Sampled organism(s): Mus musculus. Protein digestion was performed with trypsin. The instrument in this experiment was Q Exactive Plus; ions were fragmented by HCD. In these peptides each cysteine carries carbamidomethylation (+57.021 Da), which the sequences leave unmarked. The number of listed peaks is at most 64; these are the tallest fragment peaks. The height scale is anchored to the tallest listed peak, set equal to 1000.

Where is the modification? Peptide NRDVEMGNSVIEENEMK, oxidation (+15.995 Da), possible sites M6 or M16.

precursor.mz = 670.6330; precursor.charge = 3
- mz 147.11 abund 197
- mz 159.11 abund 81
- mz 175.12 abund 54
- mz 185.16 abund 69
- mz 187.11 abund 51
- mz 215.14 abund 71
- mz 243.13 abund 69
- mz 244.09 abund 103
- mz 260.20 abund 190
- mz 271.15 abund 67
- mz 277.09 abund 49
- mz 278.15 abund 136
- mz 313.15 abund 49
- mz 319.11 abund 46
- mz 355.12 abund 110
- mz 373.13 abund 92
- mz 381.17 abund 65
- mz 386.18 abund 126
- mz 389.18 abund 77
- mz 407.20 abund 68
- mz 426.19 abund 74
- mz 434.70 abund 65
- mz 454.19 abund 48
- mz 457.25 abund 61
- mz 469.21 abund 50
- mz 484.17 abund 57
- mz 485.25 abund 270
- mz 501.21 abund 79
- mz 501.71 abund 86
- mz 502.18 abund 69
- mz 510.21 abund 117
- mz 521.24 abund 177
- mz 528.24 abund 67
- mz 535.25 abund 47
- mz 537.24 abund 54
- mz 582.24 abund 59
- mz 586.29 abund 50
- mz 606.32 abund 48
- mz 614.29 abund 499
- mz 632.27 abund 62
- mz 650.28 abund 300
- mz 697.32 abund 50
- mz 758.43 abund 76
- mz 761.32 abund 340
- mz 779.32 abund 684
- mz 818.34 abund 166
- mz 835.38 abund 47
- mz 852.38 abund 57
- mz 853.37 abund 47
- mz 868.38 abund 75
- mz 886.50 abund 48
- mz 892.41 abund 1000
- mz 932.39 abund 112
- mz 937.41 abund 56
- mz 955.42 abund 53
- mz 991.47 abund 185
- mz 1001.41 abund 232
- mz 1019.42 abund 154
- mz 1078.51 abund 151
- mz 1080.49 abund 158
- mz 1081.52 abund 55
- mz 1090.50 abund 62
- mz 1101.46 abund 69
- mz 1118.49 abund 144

Modified at M6: NRDVEM[Oxidation]GNSVIEENEMK. The site that agrees with b(6) at 761.32, y(6) at 779.32 and y(7) at 892.41 is M6 and not M16.

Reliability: near certain
Peak identities: 147.11 [y(1)]; 159.11 [int. SV-CO]; 187.11 [int. SV]; 215.14 [int. IE-CO]; 243.13 [int. IE]; 244.09 [int. EN]; 271.15 [b(2)]; 277.09 [int. EM[Oxidation]]; 278.15 [y(2)]; 319.11 [int. M[Oxidation]GN]; 355.12 [int. EEN-H2O]; 373.13 [int. EEN]; 381.17 [b(6)++]; 386.18 [b(3)]; 389.18 [y(3)-H2O]; 407.20 [y(3)]; 457.25 [a(4)]; 485.25 [b(4)]; 501.21 [b(9)-H2O++]; 501.71 [b(9)-H2O++ M+1]; 510.21 [b(9)++]; 521.24 [y(4)]; 586.29 [a(5)]; 614.29 [b(5)]; 632.27 [y(5)-H2O]; 650.28 [y(5)]; 697.32 [b(6)-CH4SO]; 761.32 [b(6)]; 779.32 [y(6)]; 818.34 [b(7)]; 892.41 [y(7)]; 932.39 [b(8)]; 955.42 [b(9)-CH4SO]; 991.47 [y(8)]; 1001.41 [b(9)-H2O]; 1019.42 [b(9)]; 1078.51 [y(9)]; 1090.50 [a(10)]; 1101.46 [b(10)-NH3]; 1118.49 [b(10)]
Further peaks fit a co-eluting peptide: VCGHQGNVLDIK [z=2] - 260.20 [y(2)]; 454.19 [b(4)]; 582.24 [b(5)]; 758.43 [y(7)]; 852.38 [b(8)]; 886.50 [y(8)]; 1080.49 [b(10)]